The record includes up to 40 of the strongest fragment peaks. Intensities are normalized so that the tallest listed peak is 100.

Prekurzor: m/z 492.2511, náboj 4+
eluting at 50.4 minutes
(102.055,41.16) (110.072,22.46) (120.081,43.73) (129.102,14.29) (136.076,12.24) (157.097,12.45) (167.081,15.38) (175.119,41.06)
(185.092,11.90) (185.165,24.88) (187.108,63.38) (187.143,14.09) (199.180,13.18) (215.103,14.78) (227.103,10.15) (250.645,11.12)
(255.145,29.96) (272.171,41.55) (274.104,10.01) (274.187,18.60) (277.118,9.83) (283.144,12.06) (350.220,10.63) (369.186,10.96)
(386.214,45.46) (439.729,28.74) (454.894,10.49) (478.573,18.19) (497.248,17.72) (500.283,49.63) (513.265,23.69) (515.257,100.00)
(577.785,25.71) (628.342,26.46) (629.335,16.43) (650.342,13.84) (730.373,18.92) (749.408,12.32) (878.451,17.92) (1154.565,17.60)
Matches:
1. IVHYHVEFEPSIENPR - 99%
Molecular formula: C90H132N24O26
Matched intensity: 70%
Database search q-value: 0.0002
From protein: Protein piwi (piwi, Q9VKM1)
Protein positions: 114-129
Neutral mass: 1964.975 Da
Identified fragments:
| m/z | ion |
|---|---|
| 515.257 | y4 |
| 386.214 | y3 |
| 120.081 | imm F |
| 272.171 | y2 |
| 102.055 | imm E |
| 175.119 | y1 |
| 255.145 | y2-NH3 |
| 439.729 | b7++ |
| 628.342 | y5 |
| 577.785 | b9++ |
| 185.165 | a2 |
| 513.265 | b8++ |
| 110.072 | imm H |
| 878.451 | b7 |
| 497.248 | y4-H2O |
| 1154.565 | b9 |
| 167.081 | internal-PS-H2O |
| 650.342 | b5 |
| 157.097 | internal-PS-CO |
| 749.408 | b6 |
| 136.076 | imm Y |
| 185.092 | internal-PS |
| 369.186 | y3-NH3 |
| 350.220 | b3 |
| 227.103 | internal-EP |
| 277.118 | internal-EF |

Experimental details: Source organism: Drosophila melanogaster. For digestion, trypsin was used. Note that the data were acquired on Q Exactive with HCD fragmentation.